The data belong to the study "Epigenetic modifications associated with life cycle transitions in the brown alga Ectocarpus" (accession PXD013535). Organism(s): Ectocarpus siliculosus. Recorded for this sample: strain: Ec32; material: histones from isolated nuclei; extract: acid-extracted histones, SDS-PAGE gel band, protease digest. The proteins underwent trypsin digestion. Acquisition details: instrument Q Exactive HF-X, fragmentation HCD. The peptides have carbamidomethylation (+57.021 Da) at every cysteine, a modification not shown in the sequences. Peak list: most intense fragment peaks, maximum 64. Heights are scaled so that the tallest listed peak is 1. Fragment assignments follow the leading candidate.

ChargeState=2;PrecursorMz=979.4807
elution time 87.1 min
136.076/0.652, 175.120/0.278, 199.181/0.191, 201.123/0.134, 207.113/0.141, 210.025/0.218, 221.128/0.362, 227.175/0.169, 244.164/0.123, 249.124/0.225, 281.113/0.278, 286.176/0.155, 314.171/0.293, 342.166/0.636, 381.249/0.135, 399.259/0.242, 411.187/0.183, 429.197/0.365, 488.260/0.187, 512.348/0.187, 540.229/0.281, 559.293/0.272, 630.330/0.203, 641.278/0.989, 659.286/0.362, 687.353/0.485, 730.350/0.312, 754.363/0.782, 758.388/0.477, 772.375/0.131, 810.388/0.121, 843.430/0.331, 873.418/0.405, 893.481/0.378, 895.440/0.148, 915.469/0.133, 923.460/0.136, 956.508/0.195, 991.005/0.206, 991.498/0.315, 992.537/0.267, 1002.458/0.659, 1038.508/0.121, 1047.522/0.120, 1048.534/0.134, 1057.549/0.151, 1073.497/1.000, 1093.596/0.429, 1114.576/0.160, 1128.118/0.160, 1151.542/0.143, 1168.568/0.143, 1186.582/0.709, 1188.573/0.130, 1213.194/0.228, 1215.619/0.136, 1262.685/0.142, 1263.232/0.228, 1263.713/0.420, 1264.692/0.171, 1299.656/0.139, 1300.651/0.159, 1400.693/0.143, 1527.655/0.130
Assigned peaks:
ion	m/z
y1 +R	175.120
y4 +NQA	488.260
y5 +A	559.293
y6 +A	630.330
y7 +G	687.353
y8 +A	758.388
y9 +D	873.418
y10 +E	1002.458
y11 +A	1073.497
y12 +L	1186.582
y13 +L	1299.656
y14 +T	1400.693
b3 +[Acetyl]-ADI	342.166
b4 +S	429.197
b6 +ET	659.286
b7 +L	772.375
b9 +LA	956.508
y12-H2O	1168.568
b4-H2O	411.187
b5-H2O	540.229
b6-H2O	641.278
b7-H2O	754.363
a3	314.171
int. LL-CO	199.181
int. IS	201.123
int. LL	227.175
int. TLLA	399.259
y13 M+1	1300.651
Best match: [Acetyl]-ADISETLLAEDAGAANQAR (very high)
Calculated monoisotopic mass: 1956.9389 Da | Bond coverage: 14 of 18 | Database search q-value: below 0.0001 | Protein: GDP-fucose pyrophosphorylase domain-containing protein (Esi_0130_0058, D7FJB1) | Position in protein: 2-20 | Protein's organism: Ectocarpus siliculosus